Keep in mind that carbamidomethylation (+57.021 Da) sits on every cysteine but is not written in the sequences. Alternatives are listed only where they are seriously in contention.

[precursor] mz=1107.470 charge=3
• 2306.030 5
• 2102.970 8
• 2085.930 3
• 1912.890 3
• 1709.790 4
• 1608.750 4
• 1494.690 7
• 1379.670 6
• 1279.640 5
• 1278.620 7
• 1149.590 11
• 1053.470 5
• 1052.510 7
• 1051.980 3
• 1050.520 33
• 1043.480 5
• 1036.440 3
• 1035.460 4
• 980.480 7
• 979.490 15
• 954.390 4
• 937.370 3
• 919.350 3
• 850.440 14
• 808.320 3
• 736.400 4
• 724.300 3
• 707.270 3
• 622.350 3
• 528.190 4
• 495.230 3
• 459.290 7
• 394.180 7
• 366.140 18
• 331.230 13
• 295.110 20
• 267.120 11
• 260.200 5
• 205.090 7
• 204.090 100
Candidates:
1) MYVTN(HexNAc2Hex5)DTEVAENNYQALK with an M+1 precursor (prob. 90%)
PTMs: an N-glycan of composition HexNAc2Hex5 on N5; Theoretical neutral mass: 3318.3855 Da; Intensity explained: 90%; Neutral mass: 3319.388 Da (M+1 peak); Order not fixed by the main ion series: M1-Y2, L17-K18
Interpreted peaks: [(204.090, "HexNAc oxonium"), (260.200, "y2"), (267.120, "a2"), (295.110, "b2"), (331.230, "y3"), (366.140, "HexHexNAc oxonium"), (394.180, "b3"), (459.290, "y4"), (495.230, "b4"), (528.190, "Hex2HexNAc oxonium"), (622.350, "y5"), (707.270, "b6-NH3"), (724.300, "b6"), (736.400, "y6"), (808.320, "b7-NH3"), (850.440, "y7"), (937.370, "b8-NH3"), (954.390, "b8"), (979.490, "y8"), (1035.460, "b9-H2O"), (1036.440, "b9-NH3"), (1050.520, "y9"), (1051.980, "Y0++"), (1053.470, "b9"), (1149.590, "y10"), (1278.620, "y11"), (1379.670, "y12"), (1494.690, "y13"), (1608.750, "y14"), (1709.790, "y15"), (2102.970, "Y0"), (2306.030, "Y1")]

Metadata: Source organism: Rattus norvegicus. Proteolysis was carried out with trypsin. Instrument: Q Exactive HF-X.